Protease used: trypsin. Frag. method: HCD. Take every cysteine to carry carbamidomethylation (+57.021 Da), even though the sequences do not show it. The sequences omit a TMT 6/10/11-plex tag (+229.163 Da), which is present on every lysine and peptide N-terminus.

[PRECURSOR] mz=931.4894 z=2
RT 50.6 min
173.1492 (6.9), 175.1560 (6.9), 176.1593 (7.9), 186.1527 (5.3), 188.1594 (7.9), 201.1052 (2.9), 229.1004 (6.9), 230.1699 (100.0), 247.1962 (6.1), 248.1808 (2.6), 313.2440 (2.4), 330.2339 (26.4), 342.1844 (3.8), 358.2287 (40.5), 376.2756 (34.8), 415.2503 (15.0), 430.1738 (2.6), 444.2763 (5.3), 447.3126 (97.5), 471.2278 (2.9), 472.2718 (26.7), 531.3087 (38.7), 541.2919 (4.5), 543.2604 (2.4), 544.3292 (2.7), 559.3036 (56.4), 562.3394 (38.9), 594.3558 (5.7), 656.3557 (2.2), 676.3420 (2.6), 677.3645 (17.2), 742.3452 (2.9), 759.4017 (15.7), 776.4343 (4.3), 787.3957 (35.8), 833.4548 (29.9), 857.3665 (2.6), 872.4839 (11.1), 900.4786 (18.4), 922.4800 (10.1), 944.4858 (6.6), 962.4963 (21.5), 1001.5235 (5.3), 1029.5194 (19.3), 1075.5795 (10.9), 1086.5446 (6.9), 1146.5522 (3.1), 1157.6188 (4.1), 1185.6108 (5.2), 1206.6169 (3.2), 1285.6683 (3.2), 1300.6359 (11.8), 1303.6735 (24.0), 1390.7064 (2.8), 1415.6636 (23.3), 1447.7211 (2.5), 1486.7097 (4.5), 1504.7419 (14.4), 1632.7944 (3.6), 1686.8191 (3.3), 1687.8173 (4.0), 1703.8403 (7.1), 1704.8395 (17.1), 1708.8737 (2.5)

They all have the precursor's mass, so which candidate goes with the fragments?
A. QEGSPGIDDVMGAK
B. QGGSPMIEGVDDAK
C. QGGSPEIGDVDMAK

Select B (QGGSPMIEGVDDAK). Compare the matched b and y ions: 6 for A, 26 for B and 14 for C.

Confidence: very strong
Peak annotations: internal PM-28 at 201.1052, internal PM at 229.1004, cleaved tag at 230.1699, a1 at 330.2339, internal PMI at 342.1844, b1 at 358.2287, y1 at 376.2756, b2 at 415.2503, a3 at 444.2763, y2 at 447.3126, internal PMIE at 471.2278, b3 at 472.2718, a4 at 531.3087, b4-18 at 541.2919, y3-18 at 544.3292, b4 at 559.3036, y3 at 562.3394, b5 at 656.3557, y4 at 677.3645, y5-17 at 759.4017, y5 at 776.4343, b6 at 787.3957, y6 at 833.4548, a7 at 872.4839, b7 at 900.4786, precursor-18^2+ at 922.4800, y7-18 at 944.4858, y7 at 962.4963, a8 at 1001.5235, b8 at 1029.5194, y8 at 1075.5795, b9 at 1086.5446, a10 at 1157.6188, b10 at 1185.6108, y9 at 1206.6169, y10-18 at 1285.6683, b11 at 1300.6359, y10 at 1303.6735, y11 at 1390.7064, b12 at 1415.6636, y12 at 1447.7211, b13 at 1486.7097, y13 at 1504.7419